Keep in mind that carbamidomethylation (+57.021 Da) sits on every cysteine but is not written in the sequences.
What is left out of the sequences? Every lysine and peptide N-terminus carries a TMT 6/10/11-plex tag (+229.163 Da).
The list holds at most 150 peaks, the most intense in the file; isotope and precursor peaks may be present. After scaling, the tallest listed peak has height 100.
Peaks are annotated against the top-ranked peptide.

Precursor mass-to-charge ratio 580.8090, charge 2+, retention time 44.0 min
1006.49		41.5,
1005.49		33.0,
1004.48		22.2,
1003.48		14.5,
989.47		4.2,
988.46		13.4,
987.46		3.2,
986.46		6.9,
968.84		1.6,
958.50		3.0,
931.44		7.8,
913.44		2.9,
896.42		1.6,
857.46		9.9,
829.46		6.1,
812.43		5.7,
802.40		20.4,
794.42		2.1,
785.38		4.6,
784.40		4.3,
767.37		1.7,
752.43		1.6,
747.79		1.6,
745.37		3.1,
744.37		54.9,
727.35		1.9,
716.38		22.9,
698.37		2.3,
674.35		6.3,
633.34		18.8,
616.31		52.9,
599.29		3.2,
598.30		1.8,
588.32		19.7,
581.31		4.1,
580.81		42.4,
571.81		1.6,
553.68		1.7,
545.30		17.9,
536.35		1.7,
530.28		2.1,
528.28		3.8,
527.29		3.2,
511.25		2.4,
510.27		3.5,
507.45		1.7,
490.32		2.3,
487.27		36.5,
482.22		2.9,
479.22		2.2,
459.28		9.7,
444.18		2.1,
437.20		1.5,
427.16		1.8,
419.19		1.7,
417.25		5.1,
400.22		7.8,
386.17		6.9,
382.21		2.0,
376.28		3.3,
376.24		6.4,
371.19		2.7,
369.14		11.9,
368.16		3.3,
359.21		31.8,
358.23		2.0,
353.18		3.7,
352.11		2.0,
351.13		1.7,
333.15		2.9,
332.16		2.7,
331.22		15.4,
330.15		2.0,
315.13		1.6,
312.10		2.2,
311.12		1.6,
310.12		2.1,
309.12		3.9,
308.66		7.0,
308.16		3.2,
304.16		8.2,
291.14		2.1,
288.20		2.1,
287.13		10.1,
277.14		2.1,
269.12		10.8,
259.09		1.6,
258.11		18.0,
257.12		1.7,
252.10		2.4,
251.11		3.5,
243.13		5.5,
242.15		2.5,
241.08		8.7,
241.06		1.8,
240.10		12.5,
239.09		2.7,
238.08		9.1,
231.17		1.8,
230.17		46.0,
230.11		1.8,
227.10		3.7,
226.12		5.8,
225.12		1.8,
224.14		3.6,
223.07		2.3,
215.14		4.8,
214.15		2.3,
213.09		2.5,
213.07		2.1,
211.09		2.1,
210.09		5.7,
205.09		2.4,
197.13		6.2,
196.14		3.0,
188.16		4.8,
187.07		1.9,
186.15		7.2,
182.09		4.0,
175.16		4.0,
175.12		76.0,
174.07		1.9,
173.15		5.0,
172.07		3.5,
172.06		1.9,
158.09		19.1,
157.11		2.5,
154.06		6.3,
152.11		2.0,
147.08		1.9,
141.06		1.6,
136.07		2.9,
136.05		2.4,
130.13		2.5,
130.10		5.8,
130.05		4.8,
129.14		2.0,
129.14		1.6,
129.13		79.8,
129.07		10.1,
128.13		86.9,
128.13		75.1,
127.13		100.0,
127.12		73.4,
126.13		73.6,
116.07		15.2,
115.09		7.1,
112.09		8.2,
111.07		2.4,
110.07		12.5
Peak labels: 112.09 imm R-17, 126.13 reporter, 127.12 reporter, 127.13 reporter, 128.13 reporter, 128.13 reporter, 129.13 reporter, 129.14 reporter, 129.14 reporter, 130.13 reporter, 157.11 y1-18, 158.09 y1-17, 175.12 y1, 214.15 QL-28 internal, 215.14 LE-28 internal, 225.12 LE-18 internal, 230.11 QE-28 internal, 230.17 intact tag, 231.17 intact tag M+1, 240.10 QE-18 internal, 242.15 QL internal, 243.13 LE internal, 258.11 QE internal, 287.13 y2-17, 304.16 y2, 331.22 a1, 353.18 EQL-18 internal, 359.21 b1, 368.16 QEQ-18 internal, 371.19 EQL internal, 386.17 QEQ internal, 400.22 y3-17, 417.25 y3, 459.28 a2, 487.27 b2, 527.29 y4-18, 528.28 y4-17, 545.30 y4, 580.81 precursor^2, 581.31 precursor^2 M+1, 588.32 a3, 598.30 b3-18, 599.29 b3-17, 616.31 b3, 674.35 y5, 716.38 a4, 727.35 b4-17, 744.37 b4, 745.37 b4 M+1, 784.40 y6-18, 785.38 y6-17, 802.40 y6, 829.46 a5, 857.46 b5
Peptide: EQEQLER 99%
Mods: only the fixed ones
Elemental formula: C45[13C]4H82N13[15N]O18
Precursor error: -0.1 ppm
Cleavages seen: 6 of 6

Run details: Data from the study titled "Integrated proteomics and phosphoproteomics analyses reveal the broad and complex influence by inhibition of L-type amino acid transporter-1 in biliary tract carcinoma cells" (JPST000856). The analysed material came from Homo sapiens. Sample conditions: strain: KKU-055; material: biliary tract cancer cells; extract: whole proteome. Enzyme used for proteolysis: trypsin. Run on Q Exactive.